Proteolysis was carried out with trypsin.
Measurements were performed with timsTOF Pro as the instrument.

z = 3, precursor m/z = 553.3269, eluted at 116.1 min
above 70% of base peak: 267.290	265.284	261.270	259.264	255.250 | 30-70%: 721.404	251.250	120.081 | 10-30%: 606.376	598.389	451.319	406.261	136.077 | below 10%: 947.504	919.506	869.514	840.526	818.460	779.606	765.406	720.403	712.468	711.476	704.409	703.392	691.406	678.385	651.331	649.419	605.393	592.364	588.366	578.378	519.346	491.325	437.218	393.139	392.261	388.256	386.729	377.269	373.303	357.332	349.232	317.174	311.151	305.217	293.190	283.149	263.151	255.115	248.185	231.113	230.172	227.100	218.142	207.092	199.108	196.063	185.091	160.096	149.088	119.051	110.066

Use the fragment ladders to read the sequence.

Converting the precursor at m/z 553.3269 (3+) to neutral mass gives 1656.959 Da.

For the y series, read from the C-terminus and start from water plus a proton (19.018):
y1 451.319: +432.301 = K(+304.21)
y2 598.389: +147.070 = F
y3 711.476: +113.087 = L/I
y4 840.526: +129.050 = E
Gap from the last y ion to MH+: 817.44 = a stretch that the mass alone does not identify

b series, read from the N-terminus, starting from a proton (1.007):
b1 406.261: +405.254 = T with the terminal +304.21
b2 519.346: +113.085 = L/I
b3 606.376: +87.030 = S
b4 721.404: +115.028 = D
b5 818.460: +97.056 = P
b6 947.504: +129.044 = E
Subtract the last b ion from the whole peptide (MH+, less water): 692.45 = a stretch that the mass alone does not identify

The match is (+304.21)-TLSDPELFK(+304.21) (calculated mass 1656.958 Da). Telling L from I takes more than these masses.

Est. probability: 99%
Marked peaks: 120.081 imm F, 305.217 whole tag, 406.261 b1, 451.319 y1, 519.346 b2, 578.378 a3, 588.366 b3-H2O, 598.389 y2, 606.376 b3, 703.392 b4-H2O, 711.476 y3, 721.404 b4, 818.460 b5, 840.526 y4, 919.506 a6, 947.504 b6